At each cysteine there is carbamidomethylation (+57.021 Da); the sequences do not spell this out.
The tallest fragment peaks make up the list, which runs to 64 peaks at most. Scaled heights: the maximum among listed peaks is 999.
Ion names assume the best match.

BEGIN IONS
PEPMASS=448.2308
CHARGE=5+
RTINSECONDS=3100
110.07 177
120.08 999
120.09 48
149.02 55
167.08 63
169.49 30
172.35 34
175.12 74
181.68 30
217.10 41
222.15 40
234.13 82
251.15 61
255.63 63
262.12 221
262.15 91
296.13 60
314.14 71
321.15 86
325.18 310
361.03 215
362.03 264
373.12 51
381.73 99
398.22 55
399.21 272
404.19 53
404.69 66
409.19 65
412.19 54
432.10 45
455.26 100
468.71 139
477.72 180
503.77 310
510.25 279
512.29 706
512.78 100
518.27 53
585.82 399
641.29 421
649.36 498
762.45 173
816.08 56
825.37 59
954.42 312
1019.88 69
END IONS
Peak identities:
175.12: y1 +R
262.15: y2 +S
399.21: y3 +H
512.29: y4 +L
649.36: y5 +H
325.18: y5^2
762.45: y6 +L
381.73: y6^2
455.26: y7^2 +F
585.82: y9^2 +FN
510.25: b5
255.63: b5^2
641.29: b6 +M
321.15: b6^2
825.37: b8 +PS
954.42: b9 +E
477.72: b9^2
503.77: y8-NH3^2
404.19: b8-H2O^2
468.71: b9-H2O^2
234.13: internal FN-CO
251.15: internal LH
262.12: internal FN
296.13: internal PSE-H2O
314.14: internal PSE
398.22: internal FLH
409.19: internal FNF
110.07: imm H
120.08: imm F
ID: PGFHAMPSEIFNFLHLHSR
Estimated probability: 0.99
Not ruled out: none found
PTMs: none
Theoretical neutral mass: 2236.1000 Da
Mass error: +7.9 ppm
Matched intensity: 83%
Taxon: Homo sapiens
Measured neutral mass: 2236.118 Da
Order not fixed by the main ion series: P1-A5, P7-S8, F11-N12

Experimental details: Origin (species): Homo sapiens. Cleaved with trypsin. Ions fragmented via HCD.